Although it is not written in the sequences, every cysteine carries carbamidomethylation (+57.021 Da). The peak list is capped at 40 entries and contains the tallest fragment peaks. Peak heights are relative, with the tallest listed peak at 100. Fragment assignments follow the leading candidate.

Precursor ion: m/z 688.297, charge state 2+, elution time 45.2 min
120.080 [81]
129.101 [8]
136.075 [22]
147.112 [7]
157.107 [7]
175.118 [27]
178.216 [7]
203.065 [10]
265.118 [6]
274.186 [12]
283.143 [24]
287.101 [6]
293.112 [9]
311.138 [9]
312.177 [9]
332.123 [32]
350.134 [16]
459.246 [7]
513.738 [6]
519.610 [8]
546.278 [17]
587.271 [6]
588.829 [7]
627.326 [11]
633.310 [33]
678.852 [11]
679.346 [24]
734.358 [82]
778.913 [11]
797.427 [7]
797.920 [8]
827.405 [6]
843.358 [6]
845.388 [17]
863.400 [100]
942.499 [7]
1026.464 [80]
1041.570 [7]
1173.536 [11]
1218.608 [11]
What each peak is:
120.080 → Imm-F
136.075 → Imm-Y
157.107 → y_1-H2O
175.118 → y_1
203.065 → b_2
265.118 → internal-YE-CO
283.143 → internal-FY-CO
293.112 → internal-YE
311.138 → internal-FY
312.177 → y_2
332.123 → b_3-H2O
350.134 → b_3
459.246 → y_3
513.738 → y_8^2+
546.278 → y_4
587.271 → y_9^2+
633.310 → y_5
734.358 → y_6
845.388 → y_7-H2O
863.400 → y_7
1026.464 → y_8
1173.536 → y_9
Candidates:
1) N(deam)SFYETSSFHR (prob. 0.98)
Molecular formula: C61H82N16O21; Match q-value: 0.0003; From protein: Lecithin retinol acyltransferase (LRAT, O95237); Location: 37-47; Species: Homo sapiens; Observed mass: 1374.579 Da

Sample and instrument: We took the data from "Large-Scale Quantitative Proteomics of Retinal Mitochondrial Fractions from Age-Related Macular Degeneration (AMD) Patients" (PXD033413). In terms of species, the sample is from Homo sapiens. Experimental condition: material: retinal pigment epithelium, organelle-enriched fraction; clinical group: early AMD (Minnesota Grading System stage 2). Proteins were subjected to digestion with trypsin. MS used: Orbitrap Fusion Lumos.